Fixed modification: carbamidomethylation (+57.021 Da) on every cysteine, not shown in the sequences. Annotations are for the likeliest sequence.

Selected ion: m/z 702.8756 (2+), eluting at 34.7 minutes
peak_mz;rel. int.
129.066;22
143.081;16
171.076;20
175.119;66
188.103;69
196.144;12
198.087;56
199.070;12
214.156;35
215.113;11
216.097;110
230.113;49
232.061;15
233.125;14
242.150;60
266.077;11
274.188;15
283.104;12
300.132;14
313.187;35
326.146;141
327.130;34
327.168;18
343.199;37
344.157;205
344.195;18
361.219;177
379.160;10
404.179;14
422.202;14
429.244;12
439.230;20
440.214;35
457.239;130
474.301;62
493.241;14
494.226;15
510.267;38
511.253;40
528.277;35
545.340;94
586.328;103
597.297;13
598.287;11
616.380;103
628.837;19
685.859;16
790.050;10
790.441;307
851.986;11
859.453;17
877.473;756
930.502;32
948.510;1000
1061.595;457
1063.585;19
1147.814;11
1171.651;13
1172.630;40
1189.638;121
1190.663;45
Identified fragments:
m/z 175.119: y1
m/z 274.188: y2
m/z 361.219: y3
m/z 474.301: y4
m/z 545.340: y5
m/z 616.380: y6
m/z 790.441: y8
m/z 877.473: y9
m/z 948.510: y10
m/z 1061.595: y11
m/z 216.097: b2
m/z 344.157: b3
m/z 457.239: b4
m/z 528.277: b5
m/z 344.195: y3-NH3
m/z 343.199: y7-H2O^2+
m/z 930.502: y10-H2O
m/z 1171.651: y12-H2O
m/z 1172.630: y12-NH3
m/z 586.328: y12-H2O^2+
m/z 198.087: b2-H2O
m/z 199.070: b2-NH3
m/z 326.146: b3-H2O
m/z 327.130: b3-NH3
m/z 439.230: b4-H2O
m/z 440.214: b4-NH3
m/z 510.267: b5-H2O
m/z 511.253: b5-NH3
m/z 597.297: b6-H2O
m/z 598.287: b6-NH3
m/z 188.103: a2
m/z 429.244: a4
m/z 143.081: AA internal
m/z 214.156: QL-CO internal
m/z 230.113: TQ internal
m/z 242.150: QL internal
m/z 313.187: QLA internal
First choice: NTQLASSSAAISVR (very high)
Modifications: none
Mass error: -0.1 ppm
Intensity explained: 90%
Protein: Zona pellucida-like domain-containing protein 1 (ZPLD1, Q8TCW7)

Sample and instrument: The sample under study is from Homo sapiens. Fragmentation mode: HCD.